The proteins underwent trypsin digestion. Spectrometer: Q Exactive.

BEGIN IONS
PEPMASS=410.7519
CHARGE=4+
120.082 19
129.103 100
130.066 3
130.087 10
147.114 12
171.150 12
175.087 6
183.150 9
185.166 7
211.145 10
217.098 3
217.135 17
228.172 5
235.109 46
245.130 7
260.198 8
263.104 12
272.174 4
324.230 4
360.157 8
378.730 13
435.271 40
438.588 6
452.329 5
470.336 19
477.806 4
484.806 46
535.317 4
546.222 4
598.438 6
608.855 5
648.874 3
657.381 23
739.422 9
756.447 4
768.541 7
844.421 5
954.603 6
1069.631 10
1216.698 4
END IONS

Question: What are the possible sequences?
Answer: VVKPFDGEGLKPLLK
How sure: 99%

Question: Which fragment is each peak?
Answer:
120.08  imm(F)
129.10  y1-18
130.09  y1-17
147.11  y1
171.15  a2
260.20  y2
324.23  internal PLL
360.16  internal PFD
438.59  y12^3
452.33  y4-18
470.34  y4
477.81  y9^2
535.32  y10^2
546.22  internal PFDGE
598.44  y5
608.86  y11^2
648.87  y12-17^2
657.38  y12^2
768.54  y7
954.60  y9
1069.63  y10
1216.70  y11

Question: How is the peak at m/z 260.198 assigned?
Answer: The ion y2 accounts for m/z 260.198: the last 2 residues (LK), charge 1+.